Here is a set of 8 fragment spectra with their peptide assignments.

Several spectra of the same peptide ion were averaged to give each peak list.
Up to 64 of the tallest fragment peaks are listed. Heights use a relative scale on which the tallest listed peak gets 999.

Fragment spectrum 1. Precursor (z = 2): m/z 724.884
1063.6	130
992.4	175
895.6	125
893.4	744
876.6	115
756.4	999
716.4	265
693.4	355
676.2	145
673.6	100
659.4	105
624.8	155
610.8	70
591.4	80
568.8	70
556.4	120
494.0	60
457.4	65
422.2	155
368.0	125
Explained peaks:
y5	659.4
y6	756.4
y7	893.4
y8	992.4
y9	1063.6
y11 2+	624.8
b5	457.4
b6	556.4
b7	693.4
Ranking: {"SLNAAVHPQLQDR": 0.99}
Bonds covered: 6 of 12

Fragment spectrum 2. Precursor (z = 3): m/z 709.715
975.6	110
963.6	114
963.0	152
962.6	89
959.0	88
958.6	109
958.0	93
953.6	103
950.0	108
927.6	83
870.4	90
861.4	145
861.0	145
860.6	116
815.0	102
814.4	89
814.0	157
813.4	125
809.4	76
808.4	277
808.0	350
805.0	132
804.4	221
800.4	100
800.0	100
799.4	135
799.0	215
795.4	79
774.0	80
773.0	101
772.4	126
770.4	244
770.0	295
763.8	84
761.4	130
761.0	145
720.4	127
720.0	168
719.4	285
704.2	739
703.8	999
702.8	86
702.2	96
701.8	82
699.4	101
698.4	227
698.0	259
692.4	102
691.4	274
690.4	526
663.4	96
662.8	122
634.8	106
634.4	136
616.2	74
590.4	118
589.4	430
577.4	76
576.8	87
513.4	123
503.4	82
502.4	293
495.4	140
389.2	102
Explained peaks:
y4	389.2
y5	502.4
y6	589.4
y7	690.4
y9	860.6
y10	975.6
y15 2+	772.4
y16 2+	808.0
y19 2+	958.0
b5	513.4
b11 2+	576.8
b12 2+	634.4
b13 2+	662.8
b14 2+	719.4
b15 2+	770.0
b16 2+	813.4
b19 2+	962.6
precursor-H2O 3+	703.8
y5 isotope	503.4
y6 isotope	590.4
y7 isotope	691.4
Ranking: {"VINSVAPEKDVDGLTSINAGK": 0.99}
Bonds covered: 11 of 20

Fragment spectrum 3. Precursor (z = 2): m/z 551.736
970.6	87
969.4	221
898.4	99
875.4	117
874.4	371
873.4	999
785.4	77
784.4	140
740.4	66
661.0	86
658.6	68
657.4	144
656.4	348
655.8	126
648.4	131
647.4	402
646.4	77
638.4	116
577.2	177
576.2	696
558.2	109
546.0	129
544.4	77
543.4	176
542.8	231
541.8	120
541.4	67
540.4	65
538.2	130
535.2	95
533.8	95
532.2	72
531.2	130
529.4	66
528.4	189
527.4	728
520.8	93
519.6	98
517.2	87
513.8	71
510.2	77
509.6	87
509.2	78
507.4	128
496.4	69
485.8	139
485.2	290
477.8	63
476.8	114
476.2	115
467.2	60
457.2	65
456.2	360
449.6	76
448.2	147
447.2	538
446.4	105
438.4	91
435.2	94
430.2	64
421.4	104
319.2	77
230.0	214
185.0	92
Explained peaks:
y4	319.2
y5	447.2
y6	576.2
y7	647.4
y9	873.4
b3	230.0
b5	456.2
b6	527.4
b7	656.4
b8	784.4
b10	898.4
b11	969.4
y5-NH3	430.2
y6-H2O	558.2
b6-H2O	509.2
precursor-H2O 2+	542.8
y5 isotope	448.2
b5 isotope	457.2
b6 isotope	528.4
y6 isotope	577.2
y7 isotope	648.4
b7 isotope	657.4
b8 isotope	785.4
y9 isotope	874.4
b11 isotope	970.6
Ranking: {"SAAPEAEQGGAD": 0.99}
Bonds covered: 7 of 11

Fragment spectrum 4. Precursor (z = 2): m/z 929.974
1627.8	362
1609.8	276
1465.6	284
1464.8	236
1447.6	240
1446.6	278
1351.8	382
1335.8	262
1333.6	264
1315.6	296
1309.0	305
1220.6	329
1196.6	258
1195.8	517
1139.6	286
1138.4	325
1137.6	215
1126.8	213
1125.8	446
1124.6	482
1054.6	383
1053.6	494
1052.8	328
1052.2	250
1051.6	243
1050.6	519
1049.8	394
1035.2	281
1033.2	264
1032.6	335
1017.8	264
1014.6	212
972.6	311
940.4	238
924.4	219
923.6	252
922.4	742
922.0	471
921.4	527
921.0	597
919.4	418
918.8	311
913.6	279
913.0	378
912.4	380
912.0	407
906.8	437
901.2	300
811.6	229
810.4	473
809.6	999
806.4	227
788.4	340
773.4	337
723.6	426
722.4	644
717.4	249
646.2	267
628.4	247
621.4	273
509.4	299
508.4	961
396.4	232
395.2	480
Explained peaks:
y3	395.2
y4	508.4
y5	621.4
y6	722.4
y7	809.6
y8	922.4
y9	1053.6
y10	1124.6
y11	1195.8
y12	1309.0
b9	806.4
b11	1050.6
b12	1137.6
b14	1351.8
b15	1464.8
b16	1627.8
b8-H2O	717.4
b9-H2O	788.4
b10-H2O	919.4
b13-H2O	1220.6
b14-H2O	1333.6
b16-H2O	1609.8
b7-H2O or y12-H2O 2+	646.2
precursor-H2O 2+	921.0
y4 isotope	509.4
y7 isotope	810.4
y8 isotope	923.6
b11 isotope	1051.6
y9 isotope	1054.6
Ranking: {"SM(ox)TSGAIAAMLSTILYGR": 0.99}
Bonds covered: 11 of 17

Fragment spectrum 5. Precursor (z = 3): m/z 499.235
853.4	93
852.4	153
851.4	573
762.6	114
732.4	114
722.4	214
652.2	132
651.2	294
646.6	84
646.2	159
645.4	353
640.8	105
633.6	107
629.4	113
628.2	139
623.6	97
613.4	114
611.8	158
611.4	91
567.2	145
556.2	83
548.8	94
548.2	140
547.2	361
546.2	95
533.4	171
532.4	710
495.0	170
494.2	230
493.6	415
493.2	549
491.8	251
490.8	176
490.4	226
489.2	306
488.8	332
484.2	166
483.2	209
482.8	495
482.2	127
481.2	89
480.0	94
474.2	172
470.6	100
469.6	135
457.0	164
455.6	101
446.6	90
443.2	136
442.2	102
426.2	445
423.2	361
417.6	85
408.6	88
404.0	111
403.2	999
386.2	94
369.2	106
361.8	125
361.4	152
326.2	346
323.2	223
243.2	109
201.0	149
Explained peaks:
y4	403.2
y5	532.4
y6	645.4
y6 2+	323.2
y8 2+	423.2
b5	651.2
b6	722.4
b6 2+	361.8
b7	851.4
b7 2+	426.2
b8 2+	482.8
b9 2+	547.2
b11 2+	611.4
precursor-H2O 3+	493.2
y5 isotope	533.4
b5 isotope	652.2
b7 isotope	852.4
Ranking: {"YEETQAELEGAQK": 0.90}
Bonds covered: 6 of 12

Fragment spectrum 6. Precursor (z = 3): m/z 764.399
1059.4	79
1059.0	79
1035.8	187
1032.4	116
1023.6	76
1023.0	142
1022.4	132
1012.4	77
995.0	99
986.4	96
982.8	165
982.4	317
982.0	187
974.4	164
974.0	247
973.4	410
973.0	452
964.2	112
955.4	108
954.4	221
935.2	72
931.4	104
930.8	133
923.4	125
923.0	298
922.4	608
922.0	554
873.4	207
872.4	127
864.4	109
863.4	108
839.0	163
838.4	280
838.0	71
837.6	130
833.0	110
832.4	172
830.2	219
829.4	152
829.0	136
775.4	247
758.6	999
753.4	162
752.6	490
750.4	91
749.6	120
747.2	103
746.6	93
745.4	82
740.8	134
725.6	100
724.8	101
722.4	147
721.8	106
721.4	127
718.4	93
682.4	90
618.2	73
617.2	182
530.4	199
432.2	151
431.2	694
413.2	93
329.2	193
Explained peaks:
y3	431.2
y4	530.4
y5	617.2
y6	718.4
y7	775.4
y8	832.4
y20 2+	982.4
b3	329.2
b18 2+	838.4
b21 2+	995.0
b22 2+	1059.0
y3-H2O	413.2
y20-H2O 2+	973.0
b8-H2O	722.4
b15-H2O 2+	721.4
b20-H2O 2+	922.0
precursor-H2O 3+	758.6
y3 isotope	432.2
y5 isotope	618.2
Ranking: {"TQVPGGTVTITTTTTGGTSVQQR": 0.90}
Bonds covered: 9 of 22

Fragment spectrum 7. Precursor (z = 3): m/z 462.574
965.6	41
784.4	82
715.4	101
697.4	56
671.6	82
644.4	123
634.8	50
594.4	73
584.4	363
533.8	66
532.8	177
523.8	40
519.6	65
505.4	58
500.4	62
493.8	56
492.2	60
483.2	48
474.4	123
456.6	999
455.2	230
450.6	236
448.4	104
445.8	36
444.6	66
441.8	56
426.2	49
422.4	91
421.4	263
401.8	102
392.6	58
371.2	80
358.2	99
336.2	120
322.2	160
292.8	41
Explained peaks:
y2	322.2
y3	421.4
y4	584.4
y4 2+	292.8
y5	671.6
y5 2+	336.2
b4	371.2
b5	500.4
b7	644.4
b8	715.4
b8 2+	358.2
b9 2+	401.8
b10	965.6
b11 2+	532.8
b8-H2O	697.4
b9-H2O	784.4
b10-H2O 2+	474.4
b11-H2O 2+	523.8
precursor-H2O 3+	456.6
y3 isotope	422.4
Ranking: {"VTGLESGASYVFR": 0.99}
Bonds covered: 7 of 12

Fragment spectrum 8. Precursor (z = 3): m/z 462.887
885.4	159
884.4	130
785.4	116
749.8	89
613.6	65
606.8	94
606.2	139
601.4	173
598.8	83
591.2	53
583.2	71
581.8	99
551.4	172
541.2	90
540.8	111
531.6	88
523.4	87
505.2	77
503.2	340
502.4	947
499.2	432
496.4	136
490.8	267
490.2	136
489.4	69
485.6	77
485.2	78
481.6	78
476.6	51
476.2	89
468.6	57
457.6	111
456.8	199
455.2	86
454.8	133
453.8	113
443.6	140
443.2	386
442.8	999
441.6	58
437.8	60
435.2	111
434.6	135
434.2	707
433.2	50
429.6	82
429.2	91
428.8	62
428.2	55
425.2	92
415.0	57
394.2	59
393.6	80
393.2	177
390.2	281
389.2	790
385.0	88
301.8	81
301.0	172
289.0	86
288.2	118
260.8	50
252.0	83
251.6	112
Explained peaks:
y2	288.2
y3	425.2
y6 2+	393.6
y7	885.4
y7 2+	443.2
b3	389.2
b4	502.4
b5	601.4
b10 2+	606.8
b4-NH3	485.2
b3 isotope	390.2
b4 isotope	503.2
Ranking: {"Q(pyro)YNLVDMDHLR": 0.98}
Bonds covered: 6 of 10

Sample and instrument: Sample source (organism): Danio rerio. Fragmentation mode: CID. MS2 resolution: low (0.5 m/z tolerance).